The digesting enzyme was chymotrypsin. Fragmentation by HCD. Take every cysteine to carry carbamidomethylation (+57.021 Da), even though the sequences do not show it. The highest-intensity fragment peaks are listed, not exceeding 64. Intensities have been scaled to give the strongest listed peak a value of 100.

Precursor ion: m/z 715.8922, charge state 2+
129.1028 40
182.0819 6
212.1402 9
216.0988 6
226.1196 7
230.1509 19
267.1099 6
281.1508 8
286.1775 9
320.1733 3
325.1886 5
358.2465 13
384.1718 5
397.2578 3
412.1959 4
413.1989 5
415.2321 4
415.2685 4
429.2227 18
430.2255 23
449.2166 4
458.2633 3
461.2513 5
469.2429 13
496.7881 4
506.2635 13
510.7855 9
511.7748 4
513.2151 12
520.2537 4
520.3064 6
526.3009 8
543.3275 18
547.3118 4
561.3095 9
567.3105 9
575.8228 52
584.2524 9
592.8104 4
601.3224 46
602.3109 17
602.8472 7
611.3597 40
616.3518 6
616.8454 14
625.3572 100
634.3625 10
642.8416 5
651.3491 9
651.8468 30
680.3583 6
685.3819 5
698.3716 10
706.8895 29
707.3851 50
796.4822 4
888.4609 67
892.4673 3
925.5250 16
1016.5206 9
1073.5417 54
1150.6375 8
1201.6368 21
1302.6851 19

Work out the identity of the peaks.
[(182.0819, "y1 +Y"), (281.1508, "y2 +V"), (506.2635, "y4 +PQ"), (888.4609, "y7 +PRE"), (1016.5206, "y8 +Q"), (1073.5417, "y9 +G"), (1201.6368, "y10 +K"), (601.3224, "y10(2+)"), (1302.6851, "y11 +T"), (651.8468, "y11(2+)"), (230.1509, "b2 +KT"), (358.2465, "b3 +K"), (415.2685, "b4 +G"), (543.3275, "b5 +Q"), (796.4822, "b7 +PR"), (925.5250, "b8 +E"), (1150.6375, "b10 +PQ"), (575.8228, "b10(2+)"), (625.3572, "b11(2+) +V"), (592.8104, "y10-NH3(2+)"), (642.8416, "y11-H2O(2+)"), (212.1402, "b2-H2O"), (397.2578, "b4-H2O"), (526.3009, "b5-NH3"), (567.3105, "b10-NH3(2+)"), (616.3518, "b11-H2O(2+)"), (616.8454, "b11-NH3(2+)"), (706.8895, "prec-H2O(2+)"), (707.3851, "prec-NH3(2+)"), (226.1196, "int QP"), (325.1886, "int PQV"), (415.2321, "int TKGQ")]

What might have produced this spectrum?
KTKGQPREPQVY
Match confidence: firm, 99%